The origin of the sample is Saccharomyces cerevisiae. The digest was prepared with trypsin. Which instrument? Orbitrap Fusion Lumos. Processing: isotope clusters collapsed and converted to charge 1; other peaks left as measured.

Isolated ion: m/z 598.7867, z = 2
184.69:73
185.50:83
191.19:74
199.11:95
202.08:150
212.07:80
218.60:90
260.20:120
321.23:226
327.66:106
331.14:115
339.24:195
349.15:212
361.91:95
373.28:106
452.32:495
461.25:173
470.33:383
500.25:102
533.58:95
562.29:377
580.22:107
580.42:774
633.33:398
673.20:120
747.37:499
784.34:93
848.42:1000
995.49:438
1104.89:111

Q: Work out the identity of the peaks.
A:
ion	m/z
b2	202.08
b3-H2O	331.14
b3	349.15
y4	461.25
y5	562.29
y6	633.33
y7	747.37
y8	848.42
y9	995.49

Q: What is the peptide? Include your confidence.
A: NSFTNATTNAR
Confidence in the match: 99%

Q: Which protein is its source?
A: Heat shock transcription factor (HSF1, P10961), residues 457 to 467.

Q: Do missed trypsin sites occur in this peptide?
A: No, none.

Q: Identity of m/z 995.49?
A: The signal at m/z 995.49 is annotated y9: the last 9 residues (FTNATTNAR), charge 1+.